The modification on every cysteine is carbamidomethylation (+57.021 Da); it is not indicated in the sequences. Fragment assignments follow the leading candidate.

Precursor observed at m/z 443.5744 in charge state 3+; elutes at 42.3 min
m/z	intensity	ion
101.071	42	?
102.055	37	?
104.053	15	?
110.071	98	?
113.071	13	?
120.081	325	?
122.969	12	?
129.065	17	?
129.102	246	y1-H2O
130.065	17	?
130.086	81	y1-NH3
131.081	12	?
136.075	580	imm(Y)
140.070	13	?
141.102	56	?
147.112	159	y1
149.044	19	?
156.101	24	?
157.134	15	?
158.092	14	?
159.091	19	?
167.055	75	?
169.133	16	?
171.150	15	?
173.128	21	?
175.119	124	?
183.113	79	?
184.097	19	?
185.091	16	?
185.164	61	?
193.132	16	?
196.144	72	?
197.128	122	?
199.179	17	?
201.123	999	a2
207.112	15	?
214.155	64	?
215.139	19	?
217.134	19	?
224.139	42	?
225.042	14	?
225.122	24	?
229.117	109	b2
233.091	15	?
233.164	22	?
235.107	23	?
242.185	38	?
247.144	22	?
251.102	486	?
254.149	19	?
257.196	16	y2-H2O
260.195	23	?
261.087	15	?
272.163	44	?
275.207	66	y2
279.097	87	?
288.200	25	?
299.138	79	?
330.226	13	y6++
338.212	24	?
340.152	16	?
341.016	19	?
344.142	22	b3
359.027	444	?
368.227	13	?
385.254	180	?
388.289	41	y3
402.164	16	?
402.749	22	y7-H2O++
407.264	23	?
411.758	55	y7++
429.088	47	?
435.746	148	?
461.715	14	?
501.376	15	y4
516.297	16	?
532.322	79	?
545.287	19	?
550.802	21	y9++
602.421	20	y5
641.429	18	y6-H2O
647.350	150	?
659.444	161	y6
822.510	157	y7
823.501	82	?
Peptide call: DLDYYGTLLKK
Confidence in the match: 99%
PTMs: none | Precursor mass error: -0.7 ppm | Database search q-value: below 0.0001 | Protein: AP-1 complex subunit beta-1 (AP1B1, Q10567) | Residues the ladder does not order: D1-L2

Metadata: The specimen is from Homo sapiens. Experimental condition: strain: M9-ENL1; material: cell lysate; extract: neutravidin pull-down with biotinylated micheliolide probe. The peptides result from digestion with trypsin. The instrument was Q Exactive Plus, and the fragmentation method was HCD.